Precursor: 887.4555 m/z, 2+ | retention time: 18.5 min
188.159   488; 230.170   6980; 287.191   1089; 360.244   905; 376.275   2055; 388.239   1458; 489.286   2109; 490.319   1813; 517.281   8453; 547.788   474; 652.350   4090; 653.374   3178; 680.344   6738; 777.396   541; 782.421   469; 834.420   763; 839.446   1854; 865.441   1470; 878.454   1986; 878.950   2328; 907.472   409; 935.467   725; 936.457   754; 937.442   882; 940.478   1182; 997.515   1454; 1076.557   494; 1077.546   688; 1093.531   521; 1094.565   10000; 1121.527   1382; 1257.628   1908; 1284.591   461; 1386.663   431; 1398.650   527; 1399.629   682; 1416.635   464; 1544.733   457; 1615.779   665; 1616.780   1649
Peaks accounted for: 376.275 y1 +K[TMT6plex], 490.319 y2 +N, 653.374 y3 +Y, 782.421 y4 +E, 839.446 y5 +G, 997.515 y7 +GT, 1094.565 y8 +P, 547.788 y8++, 1257.628 y9 +Y, 1386.663 y10 +E, 287.191 b1 +[TMT6plex]-G, 388.239 b2 +T, 517.281 b3 +E, 680.344 b4 +Y, 777.396 b5 +P, 834.420 b6 +G, 935.467 b7 +T, 1121.527 b9 +GE, 1284.591 b10 +Y, 1076.557 y8-H2O, 1077.546 y8-NH3, 360.244 a2, 489.286 a3, 652.350 a4, 907.472 a7, 1093.531 a9, 878.454 precursor-H2O++, 878.950 precursor-NH3++, 230.170 tag ion
Peptide call: [TMT6plex]-GTEYPGTGEYNK[TMT6plex] [very strong, 99%]
Modifications: a TMT 6/10/11-plex tag on the N-terminus and a TMT 6/10/11-plex tag on K12; Calculated mass: 1772.8987 Da; Bonds covered: 11 of 11; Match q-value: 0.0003; Measured neutral mass: 1772.896 Da; Order not shown by the fragments: none

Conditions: The specimen is from Arabidopsis thaliana. Liquid nitrogen grinding, urea lysis, TCA precipitation, trypsin digestion, TMT 6-plex labelling, high pH RP-HPLC into 18 fractions, nanoLC-MS/MS on Q Exactive with EASY-nLC 1000. Recorded for this sample: material: seedling. Proteolysis: trypsin. Which instrument and fragmentation? Q Exactive and HCD.